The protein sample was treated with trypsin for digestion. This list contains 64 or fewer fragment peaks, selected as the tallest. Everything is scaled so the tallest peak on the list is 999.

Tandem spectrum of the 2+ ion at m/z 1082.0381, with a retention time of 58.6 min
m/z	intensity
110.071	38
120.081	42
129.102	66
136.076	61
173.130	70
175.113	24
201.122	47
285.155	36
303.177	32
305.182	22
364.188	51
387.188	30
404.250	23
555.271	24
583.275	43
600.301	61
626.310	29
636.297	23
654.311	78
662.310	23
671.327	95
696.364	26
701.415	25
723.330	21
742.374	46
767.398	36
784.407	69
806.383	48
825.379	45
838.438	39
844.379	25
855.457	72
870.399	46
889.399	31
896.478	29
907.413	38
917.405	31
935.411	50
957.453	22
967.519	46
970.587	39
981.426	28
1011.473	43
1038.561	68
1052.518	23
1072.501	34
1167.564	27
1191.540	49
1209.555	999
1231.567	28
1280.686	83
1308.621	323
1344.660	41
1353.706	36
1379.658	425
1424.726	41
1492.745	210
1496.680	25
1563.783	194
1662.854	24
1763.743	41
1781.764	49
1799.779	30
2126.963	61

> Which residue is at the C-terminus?
That is arginine (R).

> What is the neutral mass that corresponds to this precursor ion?
Result 2162.062 Da; calc: (m/z − 1.00728) × 2.

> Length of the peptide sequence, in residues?
A total of 19 residues.

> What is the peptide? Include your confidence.
GNITDVAIAVPTWYTEEQR
Confidence: 0.98

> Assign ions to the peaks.
1209.555 (y9), 1379.658 (y11), 1308.621 (y10), 1492.745 (y12), 1563.783 (y13), 654.311 (b7-NH3), 855.457 (b9), 136.076 (immonium Y), 600.301 (b6), 1191.540 (y9-H2O), 825.379 (y6), 583.275 (b6-NH3), 838.438 (b9-NH3), 285.155 (b3), 767.398 (b8-NH3), 303.177 (y2), 387.188 (int TDVA), 1662.854 (y14), 662.310 (y5)